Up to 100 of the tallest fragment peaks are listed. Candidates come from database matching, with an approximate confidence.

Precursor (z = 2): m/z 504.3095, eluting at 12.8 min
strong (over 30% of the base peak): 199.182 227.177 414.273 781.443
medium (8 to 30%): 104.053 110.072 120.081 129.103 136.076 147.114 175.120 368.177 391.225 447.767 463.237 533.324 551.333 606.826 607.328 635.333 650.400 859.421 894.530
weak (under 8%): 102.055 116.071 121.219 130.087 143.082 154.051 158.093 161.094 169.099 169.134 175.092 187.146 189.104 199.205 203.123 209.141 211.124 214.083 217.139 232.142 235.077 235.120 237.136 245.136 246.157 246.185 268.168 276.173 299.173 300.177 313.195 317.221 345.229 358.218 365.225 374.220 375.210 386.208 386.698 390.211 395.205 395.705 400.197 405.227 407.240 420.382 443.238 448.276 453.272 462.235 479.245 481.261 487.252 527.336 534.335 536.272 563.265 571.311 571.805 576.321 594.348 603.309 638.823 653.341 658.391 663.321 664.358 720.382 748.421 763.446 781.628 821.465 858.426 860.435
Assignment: IIMVHPAVK
ID confidence: almost certain, 99%
Mods: none | Monoisotopic mass: 1006.5998 Da | Precursor error: +4.6 ppm | Cleavages seen: 8 of 8 | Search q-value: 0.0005 | Source protein: Electron transfer flavoprotein small subunit (DEACI_2541, A0A8S0WZA0) | Termini: one end was not made by the enzyme | Stretches of unproven order: none
Peak labels: 104.053 imm(M), 110.072 imm(H), 129.103 y1-H2O, 130.087 y1-NH3, 147.114 y1, 169.099 int. PA, 199.182 a2, 209.141 int. VH-CO, 227.177 b2, 235.120 int. HP, 237.136 int. VH, 246.185 y2, 268.168 int. PAV, 276.173 y5++, 317.221 y3, 358.218 b3, 368.177 int. MVH, 391.225 y7++, 405.227 int. VHPA, 414.273 y4, 447.767 y8++, 481.261 int. IMVH, 551.333 y5, 594.348 b5, 650.400 y6, 781.443 y7, 894.530 y8

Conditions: The biological source of the sample is Acididesulfobacillus acetoxydans. Recorded for this sample: strain: DSM 29876; material: cells; medium: anoxic basal medium with glycerol and yeast extract; time: mid-exponential phase; treatment: sulfate as electron acceptor (20 mM sulfate). The peptides result from digestion with trypsin. Spectra from Orbitrap Exploris 480, fragmentation method HCD.